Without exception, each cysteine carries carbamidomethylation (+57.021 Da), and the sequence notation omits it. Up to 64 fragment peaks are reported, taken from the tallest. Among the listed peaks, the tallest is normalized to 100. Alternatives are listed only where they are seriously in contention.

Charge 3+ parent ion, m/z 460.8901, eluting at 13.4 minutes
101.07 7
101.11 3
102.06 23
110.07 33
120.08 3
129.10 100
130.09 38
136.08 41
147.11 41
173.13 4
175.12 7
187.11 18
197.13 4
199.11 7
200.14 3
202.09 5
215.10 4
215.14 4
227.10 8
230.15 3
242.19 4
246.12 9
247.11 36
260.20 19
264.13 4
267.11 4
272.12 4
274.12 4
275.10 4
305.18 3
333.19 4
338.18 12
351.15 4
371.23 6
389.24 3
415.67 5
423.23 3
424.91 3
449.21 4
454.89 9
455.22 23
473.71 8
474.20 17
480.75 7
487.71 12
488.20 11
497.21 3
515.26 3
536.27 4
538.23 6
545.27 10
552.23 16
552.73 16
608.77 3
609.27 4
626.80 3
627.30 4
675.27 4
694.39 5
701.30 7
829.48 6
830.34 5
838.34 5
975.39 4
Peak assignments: 147.11: y_1 +K; 260.20: y_2 +L; 389.24: y_3 +E; 423.23: y_6(2+) +RYH; 480.75: y_7(2+) +D; 545.27: y_8(2+) +E; 626.80: y_9(2+) +Y; 129.10: y_1-H2O; 130.09: y_1-NH3; 242.19: y_2-H2O; 371.23: y_3-H2O; 536.27: y_8-H2O(2+); 274.12: b_2-H2O; 275.10: b_2-NH3; 675.27: b_5-NH3; 838.34: b_6-NH3; 975.39: b_7-NH3; 487.71: b_7-H2O(2+); 488.20: b_7-NH3(2+); 552.23: b_8-H2O(2+); 608.77: b_9-H2O(2+); 101.07: a_1; 264.13: a_2; 454.89: precursor-H2O(3+); 455.22: precursor-NH3(3+); 267.11: int. HE; 101.11: immonium K; 102.06: immonium E; 110.07: immonium H; 136.08: immonium Y; 552.73: b_8-H2O(2+) isotope; 609.27: b_9-H2O(2+) isotope; 627.30: y_9(2+) isotope
Best candidate: QYEDRYHELK (prob. 99%)
Elemental formula: C61H89N17O20; Error: +1.1 ppm; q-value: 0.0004; Taxon: Roseburia intestinalis; Measured neutral mass: 1379.648 Da; Residues whose order the peaks leave open: R5-H7

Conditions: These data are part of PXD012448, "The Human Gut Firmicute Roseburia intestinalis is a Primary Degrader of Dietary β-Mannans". Source organism: Roseburia intestinalis L1-82. Experimental condition: strain: L1-82; genome: PRJNA30005; medium: YCFA with 0.5% glucose; time: mid-exponential phase. Proteins were proteolysed with trypsin. Instrument used: Q Exactive. Fragmentation used: HCD.